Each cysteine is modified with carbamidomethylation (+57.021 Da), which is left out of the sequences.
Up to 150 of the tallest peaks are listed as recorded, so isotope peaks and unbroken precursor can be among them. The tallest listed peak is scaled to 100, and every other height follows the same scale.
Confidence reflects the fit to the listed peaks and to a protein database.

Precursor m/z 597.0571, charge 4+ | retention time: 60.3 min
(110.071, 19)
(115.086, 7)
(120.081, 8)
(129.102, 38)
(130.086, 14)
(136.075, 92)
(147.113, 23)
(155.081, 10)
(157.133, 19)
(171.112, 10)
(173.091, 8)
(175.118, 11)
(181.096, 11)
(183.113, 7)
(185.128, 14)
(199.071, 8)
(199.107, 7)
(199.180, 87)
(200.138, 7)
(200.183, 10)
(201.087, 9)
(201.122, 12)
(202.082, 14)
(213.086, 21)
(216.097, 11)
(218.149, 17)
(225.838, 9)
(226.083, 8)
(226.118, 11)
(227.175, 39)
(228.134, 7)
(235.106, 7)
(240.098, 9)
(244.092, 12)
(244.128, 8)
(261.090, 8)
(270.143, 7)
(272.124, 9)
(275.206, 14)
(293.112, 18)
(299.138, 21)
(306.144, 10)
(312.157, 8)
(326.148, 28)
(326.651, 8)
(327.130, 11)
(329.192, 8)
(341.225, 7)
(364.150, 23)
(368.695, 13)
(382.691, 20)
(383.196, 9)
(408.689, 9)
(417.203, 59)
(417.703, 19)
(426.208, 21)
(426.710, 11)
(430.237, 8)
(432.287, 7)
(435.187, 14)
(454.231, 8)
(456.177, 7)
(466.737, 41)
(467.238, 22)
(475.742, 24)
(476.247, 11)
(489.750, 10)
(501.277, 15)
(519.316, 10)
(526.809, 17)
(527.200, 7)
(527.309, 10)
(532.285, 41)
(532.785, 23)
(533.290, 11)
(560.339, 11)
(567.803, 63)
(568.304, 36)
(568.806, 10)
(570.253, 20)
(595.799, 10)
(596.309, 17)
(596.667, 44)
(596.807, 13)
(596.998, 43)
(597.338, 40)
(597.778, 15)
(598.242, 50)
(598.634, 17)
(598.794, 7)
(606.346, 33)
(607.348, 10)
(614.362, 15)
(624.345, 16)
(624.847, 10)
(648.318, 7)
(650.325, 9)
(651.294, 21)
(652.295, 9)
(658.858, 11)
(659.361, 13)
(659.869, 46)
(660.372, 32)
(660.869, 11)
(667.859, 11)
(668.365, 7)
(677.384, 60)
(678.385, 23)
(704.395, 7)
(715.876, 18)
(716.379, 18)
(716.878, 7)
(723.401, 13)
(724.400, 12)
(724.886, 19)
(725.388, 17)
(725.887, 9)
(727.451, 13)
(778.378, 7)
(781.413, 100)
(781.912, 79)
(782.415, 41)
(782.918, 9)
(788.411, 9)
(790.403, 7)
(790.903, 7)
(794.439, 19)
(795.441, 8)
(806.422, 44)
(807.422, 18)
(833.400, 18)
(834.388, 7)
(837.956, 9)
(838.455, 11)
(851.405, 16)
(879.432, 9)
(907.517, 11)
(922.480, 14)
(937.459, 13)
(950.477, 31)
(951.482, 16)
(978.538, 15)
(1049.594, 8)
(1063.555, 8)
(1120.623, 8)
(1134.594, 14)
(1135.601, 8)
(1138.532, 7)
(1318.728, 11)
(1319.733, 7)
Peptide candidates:
  RHENNLSVLAISNMEASSTLAK, probability 99%
Modified residues: none; Chemical formula: C99H169N31O35S; Calculated mass: 2384.2118 Da; Precursor mass error: -5.2 ppm; Intensity explained: 47%; Backbone bonds with an ion: 15 of 21; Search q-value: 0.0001; From protein: AT-rich interactive domain-containing protein 2 (ARID2, Q68CP9)
Annotation: immonium H at 110.071 | y1-H2O at 129.102 | y1-NH3 at 130.086 | y1 at 147.113 | internal LA-CO at 157.133 | internal EA-CO at 173.091 | internal LA at 185.128 | y2-H2O at 200.138 | internal EA at 201.087 | y2-NH3 at 201.122 | internal SN at 202.082 | internal EN-CO at 216.097 | y2 at 218.149 | internal EN-H2O at 226.083 | internal NL at 228.134 | internal EN at 244.092 | internal ME at 261.090 | b5^2 at 326.148 | b5^2 isotope at 326.651 | b6^2 at 382.691 | b6^2 isotope at 383.196 | b7-H2O^2 at 417.203 | b7-H2O^2 isotope at 417.703 | b7^2 at 426.208 | b7^2 isotope at 426.710 | b8-H2O^2 at 466.737 | b8-H2O^2 isotope at 467.238 | b8^2 at 475.742 | b8^2 isotope at 476.247 | y5 at 519.316 | b9^2 at 532.285 | b9^2 isotope at 532.785 | b9^2 2nd isotope at 533.290 | b10^2 at 567.803 | b10^2 isotope at 568.304 | b10^2 2nd isotope at 568.806 | y6 at 606.346 | y6 isotope at 607.348 | b11^2 at 624.345 | b11^2 isotope at 624.847 | b5 at 651.294 | b5 isotope at 652.295 | b12-H2O^2 at 658.858 | b12-H2O^2 isotope at 659.361 | b12^2 at 667.859 | b12^2 isotope at 668.365 | y7 at 677.384 | y7 isotope at 678.385 | b13-H2O^2 at 715.876 | b13-H2O^2 isotope at 716.379 | b13-H2O^2 2nd isotope at 716.878 | b13^2 at 724.886 | b13^2 isotope at 725.388 | b13^2 2nd isotope at 725.887 | y8-H2O at 788.411 | b14^2 at 790.403 | b14^2 isotope at 790.903 | y8 at 806.422 | y8 isotope at 807.422 | b7-H2O at 833.400 | b7-NH3 at 834.388 | b7 at 851.405 | a8 at 922.480 | y9 at 937.459 | b8 at 950.477 | b8 isotope at 951.482 | b9 at 1063.555 | b10 at 1134.594 | b10 isotope at 1135.601 | y11 at 1138.532
Likely co-fragmented peptide: YYEAADTVTQFDNVR/3 at m/z 597.94, with y1 at 175.118 | b3 at 456.177 | y5 at 650.325 | y6 at 778.378 | y7 at 879.432

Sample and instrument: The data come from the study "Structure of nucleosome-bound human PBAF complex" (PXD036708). This one is from Homo sapiens. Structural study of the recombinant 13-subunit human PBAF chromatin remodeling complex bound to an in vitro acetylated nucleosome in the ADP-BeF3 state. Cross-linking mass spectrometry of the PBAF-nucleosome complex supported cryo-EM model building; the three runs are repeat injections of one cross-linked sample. Sample details: strain: Expi293F; material: purified recombinant PBAF complex bound to acetylated nucleosome; treatment: DSS cross-linking with ADP-BeF3. Digestion enzyme: trypsin. Mass spectrometer: Q Exactive. Fragmentation method: HCD.